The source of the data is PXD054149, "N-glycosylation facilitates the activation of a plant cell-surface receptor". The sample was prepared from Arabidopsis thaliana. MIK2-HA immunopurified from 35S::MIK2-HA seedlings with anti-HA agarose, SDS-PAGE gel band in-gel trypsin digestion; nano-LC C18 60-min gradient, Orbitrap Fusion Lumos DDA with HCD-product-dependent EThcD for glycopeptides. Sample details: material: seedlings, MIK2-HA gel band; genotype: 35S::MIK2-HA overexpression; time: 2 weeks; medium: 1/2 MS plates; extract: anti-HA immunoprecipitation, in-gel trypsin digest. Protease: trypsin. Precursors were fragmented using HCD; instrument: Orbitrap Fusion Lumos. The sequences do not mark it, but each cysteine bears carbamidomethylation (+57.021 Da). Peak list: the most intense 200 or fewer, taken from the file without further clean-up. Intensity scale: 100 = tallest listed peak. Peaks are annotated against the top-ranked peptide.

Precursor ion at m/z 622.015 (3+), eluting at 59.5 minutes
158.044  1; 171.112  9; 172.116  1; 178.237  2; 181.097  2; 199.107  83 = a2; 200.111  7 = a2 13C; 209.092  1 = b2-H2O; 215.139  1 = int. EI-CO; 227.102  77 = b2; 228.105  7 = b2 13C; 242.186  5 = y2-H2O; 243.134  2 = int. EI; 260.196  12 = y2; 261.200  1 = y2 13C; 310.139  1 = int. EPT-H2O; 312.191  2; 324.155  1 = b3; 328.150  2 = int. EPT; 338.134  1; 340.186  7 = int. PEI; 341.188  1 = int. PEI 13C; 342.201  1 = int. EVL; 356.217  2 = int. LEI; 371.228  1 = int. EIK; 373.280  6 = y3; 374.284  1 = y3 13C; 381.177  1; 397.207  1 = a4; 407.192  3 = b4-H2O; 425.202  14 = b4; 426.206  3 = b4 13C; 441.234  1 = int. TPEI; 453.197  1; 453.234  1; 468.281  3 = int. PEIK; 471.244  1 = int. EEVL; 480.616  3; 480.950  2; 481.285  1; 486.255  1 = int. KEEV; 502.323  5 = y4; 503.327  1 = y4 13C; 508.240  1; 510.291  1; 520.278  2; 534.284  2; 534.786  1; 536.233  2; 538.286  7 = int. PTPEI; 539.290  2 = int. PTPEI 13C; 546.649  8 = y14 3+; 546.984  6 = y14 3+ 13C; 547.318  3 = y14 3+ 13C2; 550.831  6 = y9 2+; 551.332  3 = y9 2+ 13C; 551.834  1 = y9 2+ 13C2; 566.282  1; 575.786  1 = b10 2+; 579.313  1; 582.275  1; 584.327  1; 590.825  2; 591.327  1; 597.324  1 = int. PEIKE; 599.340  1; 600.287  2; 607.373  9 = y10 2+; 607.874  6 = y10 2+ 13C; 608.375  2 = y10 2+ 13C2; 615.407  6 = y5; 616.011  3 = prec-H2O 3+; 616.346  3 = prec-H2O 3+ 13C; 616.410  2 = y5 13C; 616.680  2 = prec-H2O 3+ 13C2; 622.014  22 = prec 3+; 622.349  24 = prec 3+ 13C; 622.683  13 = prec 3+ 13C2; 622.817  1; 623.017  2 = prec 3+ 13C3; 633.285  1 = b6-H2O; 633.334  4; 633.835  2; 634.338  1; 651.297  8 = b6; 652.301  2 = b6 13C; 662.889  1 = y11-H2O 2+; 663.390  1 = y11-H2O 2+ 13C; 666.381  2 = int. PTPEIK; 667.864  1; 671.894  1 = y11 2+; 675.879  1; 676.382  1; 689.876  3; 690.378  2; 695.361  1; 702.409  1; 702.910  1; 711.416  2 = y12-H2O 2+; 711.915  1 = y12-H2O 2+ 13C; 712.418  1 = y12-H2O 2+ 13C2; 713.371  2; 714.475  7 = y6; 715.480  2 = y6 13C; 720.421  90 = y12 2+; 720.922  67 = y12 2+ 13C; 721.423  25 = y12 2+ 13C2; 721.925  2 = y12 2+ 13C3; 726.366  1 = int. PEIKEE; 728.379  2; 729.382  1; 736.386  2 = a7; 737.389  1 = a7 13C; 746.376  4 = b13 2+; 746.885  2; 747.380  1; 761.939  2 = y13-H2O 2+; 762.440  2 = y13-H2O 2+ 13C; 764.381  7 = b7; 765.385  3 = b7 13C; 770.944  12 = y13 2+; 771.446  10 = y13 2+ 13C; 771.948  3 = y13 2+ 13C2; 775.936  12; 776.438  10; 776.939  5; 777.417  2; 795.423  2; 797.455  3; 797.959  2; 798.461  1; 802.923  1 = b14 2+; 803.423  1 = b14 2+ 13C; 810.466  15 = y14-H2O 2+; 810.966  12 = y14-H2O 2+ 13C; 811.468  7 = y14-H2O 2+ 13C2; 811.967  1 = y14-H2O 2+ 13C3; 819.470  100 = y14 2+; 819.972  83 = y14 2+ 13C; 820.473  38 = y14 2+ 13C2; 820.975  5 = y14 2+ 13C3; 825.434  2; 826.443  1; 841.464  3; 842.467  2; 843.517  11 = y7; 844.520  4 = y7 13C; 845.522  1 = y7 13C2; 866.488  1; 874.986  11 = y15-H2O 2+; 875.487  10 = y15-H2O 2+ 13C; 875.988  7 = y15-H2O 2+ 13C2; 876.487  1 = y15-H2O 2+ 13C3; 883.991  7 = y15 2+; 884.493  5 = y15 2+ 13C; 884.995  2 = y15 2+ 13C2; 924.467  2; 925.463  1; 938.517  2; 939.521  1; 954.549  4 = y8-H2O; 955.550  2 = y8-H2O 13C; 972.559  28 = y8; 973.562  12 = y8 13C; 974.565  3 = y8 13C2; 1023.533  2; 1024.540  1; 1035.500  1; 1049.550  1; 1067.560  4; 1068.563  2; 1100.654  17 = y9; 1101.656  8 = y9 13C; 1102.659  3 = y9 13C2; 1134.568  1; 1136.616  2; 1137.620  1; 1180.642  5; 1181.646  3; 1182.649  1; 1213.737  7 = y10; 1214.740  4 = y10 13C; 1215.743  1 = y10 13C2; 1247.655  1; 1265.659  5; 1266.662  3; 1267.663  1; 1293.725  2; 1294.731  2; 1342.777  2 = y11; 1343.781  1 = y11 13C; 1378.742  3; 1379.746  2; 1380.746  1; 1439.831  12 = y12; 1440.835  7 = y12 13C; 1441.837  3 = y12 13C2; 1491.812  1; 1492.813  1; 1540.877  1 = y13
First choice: PEPTPEIKEEVLEILK, secure
Formula: C85H142N18O28
Theoretical neutral mass: 1863.0241 Da
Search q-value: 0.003
Measured neutral mass: 1863.023 Da
Termini: one end was not made by the enzyme